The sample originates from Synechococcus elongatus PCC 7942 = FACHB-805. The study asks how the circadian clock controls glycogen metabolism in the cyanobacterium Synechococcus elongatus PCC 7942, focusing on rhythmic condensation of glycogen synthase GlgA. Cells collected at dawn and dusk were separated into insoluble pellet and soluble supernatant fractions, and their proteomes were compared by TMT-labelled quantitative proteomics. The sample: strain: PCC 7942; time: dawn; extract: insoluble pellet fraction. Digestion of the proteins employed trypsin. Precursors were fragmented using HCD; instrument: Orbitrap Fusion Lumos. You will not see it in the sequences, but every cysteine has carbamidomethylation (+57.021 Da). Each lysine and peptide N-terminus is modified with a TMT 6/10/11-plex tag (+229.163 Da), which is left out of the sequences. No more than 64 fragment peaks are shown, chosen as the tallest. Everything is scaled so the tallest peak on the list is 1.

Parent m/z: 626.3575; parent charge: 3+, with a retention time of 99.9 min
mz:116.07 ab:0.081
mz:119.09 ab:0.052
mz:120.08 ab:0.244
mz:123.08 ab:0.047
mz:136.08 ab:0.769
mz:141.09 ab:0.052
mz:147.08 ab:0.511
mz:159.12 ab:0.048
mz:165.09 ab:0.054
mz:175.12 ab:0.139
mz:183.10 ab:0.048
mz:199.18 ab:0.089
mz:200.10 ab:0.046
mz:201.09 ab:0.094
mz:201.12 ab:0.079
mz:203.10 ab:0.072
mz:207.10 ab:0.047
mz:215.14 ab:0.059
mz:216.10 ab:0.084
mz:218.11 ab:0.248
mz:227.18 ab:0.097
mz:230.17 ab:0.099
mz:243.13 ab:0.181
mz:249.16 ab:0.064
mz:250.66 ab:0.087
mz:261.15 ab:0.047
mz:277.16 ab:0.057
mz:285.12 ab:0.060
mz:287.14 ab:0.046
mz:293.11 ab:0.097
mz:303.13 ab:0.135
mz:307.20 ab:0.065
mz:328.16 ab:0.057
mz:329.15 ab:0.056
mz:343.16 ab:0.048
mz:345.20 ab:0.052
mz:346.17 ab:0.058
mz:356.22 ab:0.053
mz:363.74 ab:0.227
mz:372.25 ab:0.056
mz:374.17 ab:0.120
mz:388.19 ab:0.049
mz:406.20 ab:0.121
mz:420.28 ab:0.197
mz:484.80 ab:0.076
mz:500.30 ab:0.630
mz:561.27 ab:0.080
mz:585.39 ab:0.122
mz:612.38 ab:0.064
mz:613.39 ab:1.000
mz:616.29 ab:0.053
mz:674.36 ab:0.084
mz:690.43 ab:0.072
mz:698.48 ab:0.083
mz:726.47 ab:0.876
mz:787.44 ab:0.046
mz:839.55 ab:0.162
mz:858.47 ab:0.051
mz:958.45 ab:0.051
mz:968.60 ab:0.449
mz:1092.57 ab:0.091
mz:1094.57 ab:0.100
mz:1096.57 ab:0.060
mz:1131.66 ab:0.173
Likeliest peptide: AAQLLLEYLLSSQAQ
Certainty: very strong
Mods: only the fixed ones
Molecular formula: C82[13C]4H142N19[15N]O26
Calculated mass: 1876.0509 Da
Mass error: -0.1 ppm
Bond coverage: 10 of 14
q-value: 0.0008
Source protein: Iron deficiency-induced protein A (idiA, Q31L64)
Position in protein: 288-302
Specificity: one end was not made by the enzyme
Residues the ladder does not order: A1-A2, L9-S12
Explained peaks: 613.39 (b(4)), 726.47 (b(5)), 136.08 (imm. Y), 500.30 (b(3)), 147.08 (y(1)), 968.60 (b(7)), 218.11 (y(2)), 243.13 (internal LE), 1131.66 (b(8)), 839.55 (b(6)), 303.13 (internal SSQ), 585.39 (a(4)), 406.20 (internal LEY), 374.17 (internal SSQA), 230.17 (intact tag), 227.18 (internal LL), 293.11 (internal EY), 201.09 (y(2)-NH3), 199.18 (internal LL-CO), 216.10 (internal SQ), 698.48 (a(5)), 201.12 (internal LS), 249.16 (internal YL-CO), 285.12 (internal SSQ-H2O), 215.14 (internal LE-CO), 346.17 (y(3)), 277.16 (internal YL), 328.16 (y(3)-H2O), 329.15 (y(3)-NH3), 372.25 (b(2)), 616.29 (y(6)-NH3), 356.22 (internal LLE), 388.19 (internal LEY-H2O), 200.10 (y(2)-H2O), 287.14 (internal SQA)